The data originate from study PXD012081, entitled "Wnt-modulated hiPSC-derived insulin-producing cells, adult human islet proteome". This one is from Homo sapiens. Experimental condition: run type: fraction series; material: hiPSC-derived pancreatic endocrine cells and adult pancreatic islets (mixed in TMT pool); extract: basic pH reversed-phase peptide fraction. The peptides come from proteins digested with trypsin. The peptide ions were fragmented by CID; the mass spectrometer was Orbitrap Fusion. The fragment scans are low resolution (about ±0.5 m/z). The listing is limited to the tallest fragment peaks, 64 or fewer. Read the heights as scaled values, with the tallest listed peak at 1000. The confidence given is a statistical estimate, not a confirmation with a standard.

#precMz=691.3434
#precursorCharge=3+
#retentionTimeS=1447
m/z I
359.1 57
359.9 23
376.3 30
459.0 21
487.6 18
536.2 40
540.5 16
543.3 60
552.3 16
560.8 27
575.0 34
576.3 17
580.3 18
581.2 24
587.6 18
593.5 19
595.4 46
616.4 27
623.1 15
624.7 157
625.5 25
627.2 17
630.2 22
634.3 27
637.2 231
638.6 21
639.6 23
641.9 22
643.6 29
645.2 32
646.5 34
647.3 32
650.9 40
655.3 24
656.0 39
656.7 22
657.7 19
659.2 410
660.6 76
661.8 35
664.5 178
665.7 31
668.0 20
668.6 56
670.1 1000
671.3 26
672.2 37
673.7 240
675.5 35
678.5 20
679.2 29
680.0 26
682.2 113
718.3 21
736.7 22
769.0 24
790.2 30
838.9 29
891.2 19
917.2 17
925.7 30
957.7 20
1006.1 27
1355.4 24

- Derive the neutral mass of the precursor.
  Result 2071.008 Da; calc: (m/z − 1.00728) × 3.

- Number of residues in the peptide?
  Number of residues: 14.

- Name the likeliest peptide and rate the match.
  [TMT6plex]-SREDAQGSEM[Oxidation]VTC[Carbamidomethyl]K[TMT6plex]
Chance of being right: 99%

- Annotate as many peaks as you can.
  670.1 y10-NH3 2+; 637.2 y3; 595.4 b9 2+; 536.2 y2; 376.3 y1; 678.5 y10 2+

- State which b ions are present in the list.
  b9.

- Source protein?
  Gigaxonin (GAN, Q9H2C0), residues 478 to 491.

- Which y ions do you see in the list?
  y1, y2, y3 and y10.

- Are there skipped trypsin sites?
  1 skipped, after R2.